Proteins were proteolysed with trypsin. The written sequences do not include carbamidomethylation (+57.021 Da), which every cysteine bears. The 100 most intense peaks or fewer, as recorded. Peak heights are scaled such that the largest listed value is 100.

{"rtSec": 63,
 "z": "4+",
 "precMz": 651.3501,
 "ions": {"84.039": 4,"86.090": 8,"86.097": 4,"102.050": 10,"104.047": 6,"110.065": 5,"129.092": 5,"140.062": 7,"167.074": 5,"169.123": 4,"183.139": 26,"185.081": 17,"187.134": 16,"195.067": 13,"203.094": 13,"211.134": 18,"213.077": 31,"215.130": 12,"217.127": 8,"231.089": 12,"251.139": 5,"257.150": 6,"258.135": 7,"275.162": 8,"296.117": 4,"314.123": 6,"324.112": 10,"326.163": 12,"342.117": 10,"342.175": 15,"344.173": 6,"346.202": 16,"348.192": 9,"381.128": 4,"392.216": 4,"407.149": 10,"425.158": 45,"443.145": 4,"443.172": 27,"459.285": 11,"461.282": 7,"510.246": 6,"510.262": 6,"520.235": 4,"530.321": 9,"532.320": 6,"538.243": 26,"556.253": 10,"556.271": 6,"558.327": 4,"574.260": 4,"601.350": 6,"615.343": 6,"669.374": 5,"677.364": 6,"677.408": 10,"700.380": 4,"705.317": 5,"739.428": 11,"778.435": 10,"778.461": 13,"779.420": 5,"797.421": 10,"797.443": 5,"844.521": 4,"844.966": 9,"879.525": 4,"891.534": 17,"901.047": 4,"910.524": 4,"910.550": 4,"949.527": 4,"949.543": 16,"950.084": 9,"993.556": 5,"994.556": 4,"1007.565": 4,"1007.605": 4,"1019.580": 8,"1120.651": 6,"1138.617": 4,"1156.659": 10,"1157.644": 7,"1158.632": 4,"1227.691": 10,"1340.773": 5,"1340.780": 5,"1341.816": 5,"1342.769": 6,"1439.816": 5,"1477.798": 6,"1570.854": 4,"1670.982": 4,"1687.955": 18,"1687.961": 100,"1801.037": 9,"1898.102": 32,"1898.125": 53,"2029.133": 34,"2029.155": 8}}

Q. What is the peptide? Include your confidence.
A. ETETLMPLPIHLAHQLTFALAQK (99%)

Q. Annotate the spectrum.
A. y3 346.202 | y4 459.285 | y5 530.321 | y6 677.408 | y7 778.435 | y8 891.534 | y9 1019.580 | y10 1156.659 | y11 1227.691 | y12 1340.773 | y13 1477.798 | y13^2+ 739.428 | y15 1687.961 | y16 1801.037 | y17 1898.102 | y17^2+ 949.543 | y18 2029.133 | b5 574.260 | b6 705.317 | y5-NH3^2+ 257.150 | y10-H2O 1138.617 | b4-H2O 443.172 | b5-H2O 556.253 | int LPIH 461.282 | int PIHLA 532.320 | L/I immonium 86.097

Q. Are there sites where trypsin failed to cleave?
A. There are none.

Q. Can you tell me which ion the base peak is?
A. m/z 1687.961: y15, the last 15 residues (PIHLAHQLTFALAQK), charge 1+.

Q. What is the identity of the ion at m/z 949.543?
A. That's y17^2+ at m/z 949.543, in other words the last 17 residues (PLPIHLAHQLTFALAQK), charge 2+.

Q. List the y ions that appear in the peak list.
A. y3, y4, y5, y6, y7, y8, y9, y10, y11, y12, y13, y15, y16, y17 and y18.